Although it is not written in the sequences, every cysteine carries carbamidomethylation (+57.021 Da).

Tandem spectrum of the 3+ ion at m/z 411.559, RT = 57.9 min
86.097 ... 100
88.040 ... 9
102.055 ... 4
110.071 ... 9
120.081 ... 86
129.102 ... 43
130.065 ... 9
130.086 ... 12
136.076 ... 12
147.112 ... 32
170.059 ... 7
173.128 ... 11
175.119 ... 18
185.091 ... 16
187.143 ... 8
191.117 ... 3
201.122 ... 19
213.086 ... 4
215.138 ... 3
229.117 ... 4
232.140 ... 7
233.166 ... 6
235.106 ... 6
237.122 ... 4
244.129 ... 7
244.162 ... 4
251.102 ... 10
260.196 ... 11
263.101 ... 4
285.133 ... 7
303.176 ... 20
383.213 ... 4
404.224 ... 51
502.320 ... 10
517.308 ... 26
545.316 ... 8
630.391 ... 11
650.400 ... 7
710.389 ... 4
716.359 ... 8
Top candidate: DPFDKIITAGR
ID confidence: firm
Cleavages seen: 7 of 10; Species: Nasonia vitripennis; Precursor neutral mass: 1231.655 Da; Stretches of unproven order: D1-P2, F3-K5
Fragment ions:
86.097 ... 100 [immonium L/I]
88.040 ... 9 [a1]
102.055 ... 4 [?]
110.071 ... 9 [?]
120.081 ... 86 [immonium F]
129.102 ... 43 [?]
130.065 ... 9 [?]
130.086 ... 12 [?]
136.076 ... 12 [?]
147.112 ... 32 [?]
170.059 ... 7 [?]
173.128 ... 11 [?]
175.119 ... 18 [y1]
185.091 ... 16 [a2]
187.143 ... 8 [int IT-CO]
191.117 ... 3 [?]
201.122 ... 19 [?]
213.086 ... 4 [b2]
215.138 ... 3 [int IT]
229.117 ... 4 [?]
232.140 ... 7 [y2]
233.166 ... 6 [?]
235.106 ... 6 [int FD-CO]
237.122 ... 4 [?]
244.129 ... 7 [int DK]
244.162 ... 4 [?]
251.102 ... 10 [?]
260.196 ... 11 [?]
263.101 ... 4 [int FD]
285.133 ... 7 [?]
303.176 ... 20 [y3]
383.213 ... 4 [?]
404.224 ... 51 [y4]
502.320 ... 10 [?]
517.308 ... 26 [y5]
545.316 ... 8 [?]
630.391 ... 11 [y6]
650.400 ... 7 [?]
710.389 ... 4 [?]
716.359 ... 8 [b6]

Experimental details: Biological source: Nasonia vitripennis. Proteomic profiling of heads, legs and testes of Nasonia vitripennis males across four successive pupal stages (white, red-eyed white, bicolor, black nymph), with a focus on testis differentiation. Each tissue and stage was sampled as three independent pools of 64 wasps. The enzyme used for digestion was trypsin. MS used: Q Exactive HF.